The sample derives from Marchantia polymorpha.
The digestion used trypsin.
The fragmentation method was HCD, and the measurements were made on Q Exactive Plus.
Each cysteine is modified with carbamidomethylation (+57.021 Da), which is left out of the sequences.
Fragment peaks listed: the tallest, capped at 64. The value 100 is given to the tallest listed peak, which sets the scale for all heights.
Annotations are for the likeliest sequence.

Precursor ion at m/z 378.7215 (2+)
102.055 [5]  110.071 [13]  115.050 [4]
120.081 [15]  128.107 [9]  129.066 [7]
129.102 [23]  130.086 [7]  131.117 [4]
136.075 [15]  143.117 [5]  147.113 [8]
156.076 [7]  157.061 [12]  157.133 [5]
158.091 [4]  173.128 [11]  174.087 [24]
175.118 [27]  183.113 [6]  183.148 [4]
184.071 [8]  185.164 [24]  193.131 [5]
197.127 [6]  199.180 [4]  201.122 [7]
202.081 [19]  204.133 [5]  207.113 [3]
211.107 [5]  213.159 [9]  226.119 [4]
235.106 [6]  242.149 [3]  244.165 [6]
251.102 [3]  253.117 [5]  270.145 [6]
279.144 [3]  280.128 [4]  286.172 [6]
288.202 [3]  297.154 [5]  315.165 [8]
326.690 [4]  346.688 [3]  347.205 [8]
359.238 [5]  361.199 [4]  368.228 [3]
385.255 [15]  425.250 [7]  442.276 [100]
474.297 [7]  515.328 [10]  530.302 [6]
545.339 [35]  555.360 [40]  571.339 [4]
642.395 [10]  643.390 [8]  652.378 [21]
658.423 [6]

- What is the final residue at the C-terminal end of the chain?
  Arginine (R).

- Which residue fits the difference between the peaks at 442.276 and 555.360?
  Observed difference: 113.084. Matching residue: leucine or isoleucine (L/I). Residue mass: 113.084.

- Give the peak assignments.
  442.276 y4
555.360 y5
175.118 y1
174.087 a2
202.081 b2
385.255 y3
173.128 int(SL-CO)
642.395 y6
184.071 b2-H2O
315.165 b3
201.122 int(SL)
425.250 y4-NH3
183.113 int(SL-H2O)
297.154 b3-H2O
158.091 y1-NH3
288.202 y2
368.228 y3-NH3

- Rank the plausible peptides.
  {"NSLGPLR": "99%"}

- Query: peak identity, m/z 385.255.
  The peak at m/z 385.255 is the ion y3, which here means the last 3 residues (PLR), charge 1+.

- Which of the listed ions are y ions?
  y1, y2, y3, y4, y5 and y6.